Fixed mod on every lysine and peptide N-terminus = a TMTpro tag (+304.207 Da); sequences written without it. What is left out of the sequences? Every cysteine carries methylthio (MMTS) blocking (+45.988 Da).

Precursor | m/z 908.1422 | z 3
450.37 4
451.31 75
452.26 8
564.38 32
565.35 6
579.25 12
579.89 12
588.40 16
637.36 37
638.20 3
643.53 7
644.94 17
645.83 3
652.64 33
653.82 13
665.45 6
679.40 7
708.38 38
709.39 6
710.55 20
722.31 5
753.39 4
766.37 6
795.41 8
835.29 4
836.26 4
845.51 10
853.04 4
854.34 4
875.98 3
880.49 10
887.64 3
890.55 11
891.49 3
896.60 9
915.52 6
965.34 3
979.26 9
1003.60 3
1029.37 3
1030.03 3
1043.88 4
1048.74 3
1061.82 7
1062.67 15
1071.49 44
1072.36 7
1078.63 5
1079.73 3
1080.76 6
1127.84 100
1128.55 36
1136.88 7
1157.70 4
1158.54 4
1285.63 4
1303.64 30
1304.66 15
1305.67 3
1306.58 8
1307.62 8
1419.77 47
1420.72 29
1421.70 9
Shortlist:
1. QIEGLDQSMLPQYCTTIK [99%]
Mods: only the fixed ones | Chemical formula: C106[13C]14H198N24[15N]4O36S3 | Share of listed intensity explained: 61% | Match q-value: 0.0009 | Protein match: Kinase D-interacting substrate of 220 kDa (KIDINS220, Q9ULH0) | Measured neutral mass: 2721.405 Da | Order not shown by the fragments: Q1-L5, D6-S8, P11-Q12
Fragment ions:
450.37 4 unassigned
451.31 75 y1
452.26 8 y1 iso1
564.38 32 y2
565.35 6 y2 iso1
579.25 12 unassigned
579.89 12 unassigned
588.40 16 b8(2+)
637.36 37 unassigned
638.20 3 unassigned
643.53 7 unassigned
644.94 17 b9-H2O(2+)
645.83 3 unassigned
652.64 33 y8(2+)
653.82 13 unassigned
665.45 6 y3
679.40 7 unassigned
708.38 38 unassigned
709.39 6 unassigned
710.55 20 b10(2+)
722.31 5 unassigned
753.39 4 unassigned
766.37 6 unassigned
795.41 8 unassigned
835.29 4 unassigned
836.26 4 unassigned
845.51 10 b5
853.04 4 unassigned
854.34 4 unassigned
875.98 3 unassigned
880.49 10 unassigned
887.64 3 unassigned
890.55 11 unassigned
891.49 3 unassigned
896.60 9 unassigned
915.52 6 y5
965.34 3 unassigned
979.26 9 b14(2+)
1003.60 3 unassigned
1029.37 3 unassigned
1030.03 3 unassigned
1043.88 4 unassigned
1048.74 3 unassigned
1061.82 7 unassigned
1062.67 15 unassigned
1071.49 44 b16-H2O(2+) or b7-NH3
1072.36 7 unassigned
1078.63 5 y6
1079.73 3 y6 iso1
1080.76 6 unassigned
1127.84 100 b17-H2O(2+)
1128.55 36 unassigned
1136.88 7 unassigned
1157.70 4 b8-H2O
1158.54 4 b8-NH3
1285.63 4 y8-H2O
1303.64 30 y8
1304.66 15 y8 iso1
1305.67 3 unassigned
1306.58 8 b9
1307.62 8 unassigned
1419.77 47 b10
1420.72 29 b10 iso1
1421.70 9 unassigned

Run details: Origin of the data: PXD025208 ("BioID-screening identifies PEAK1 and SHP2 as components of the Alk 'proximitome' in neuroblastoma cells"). Taxon: Homo sapiens. Experimental condition: strain: neuroblastoma cell line expressing inducible ALK-BirA*; material: cells; extract: streptavidin pull-down of biotinylated proteins. Digested with trypsin. How were the spectra acquired? On Orbitrap Fusion Lumos, using CID. MS2 resolution: low (0.5 m/z tolerance).